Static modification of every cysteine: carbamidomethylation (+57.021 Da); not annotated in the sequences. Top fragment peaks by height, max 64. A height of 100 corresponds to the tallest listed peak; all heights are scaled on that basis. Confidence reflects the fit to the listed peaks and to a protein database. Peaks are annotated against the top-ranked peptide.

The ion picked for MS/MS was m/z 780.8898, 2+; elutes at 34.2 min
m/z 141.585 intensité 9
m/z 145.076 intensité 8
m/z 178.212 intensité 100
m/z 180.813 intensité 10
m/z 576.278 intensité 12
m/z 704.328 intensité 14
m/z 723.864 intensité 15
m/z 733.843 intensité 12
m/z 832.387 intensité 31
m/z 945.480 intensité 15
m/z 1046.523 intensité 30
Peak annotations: 576.278 (y5); 704.328 (y6); 832.387 (y7); 945.480 (y8); 1046.523 (y9)
Likeliest peptide: GAGSK[GG]TLQQNAESR (probable, 90%)
Mods: a diglycine remnant of ubiquitin on K5
Theoretical neutral mass: 1559.7652 Da
Matched intensity: 40%
Cleavages seen: 5 of 13
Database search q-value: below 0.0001
Order not shown by the fragments: G1-K5, N10-R14

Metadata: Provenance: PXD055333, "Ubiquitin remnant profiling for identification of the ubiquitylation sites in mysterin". Taxon: Homo sapiens. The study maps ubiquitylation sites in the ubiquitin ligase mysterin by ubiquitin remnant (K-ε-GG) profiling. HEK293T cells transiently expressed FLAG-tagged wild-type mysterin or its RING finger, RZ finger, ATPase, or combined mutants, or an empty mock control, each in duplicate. Experimental condition: strain: HEK293T; material: cells; genotype: mysterin RZ finger mutant (H4509A) overexpression; extract: K-ε-GG ubiquitin remnant peptide enrichment. Protein digestion was performed with trypsin. The mass spectrometer used was Orbitrap Fusion Lumos, with HCD as the fragmentation method.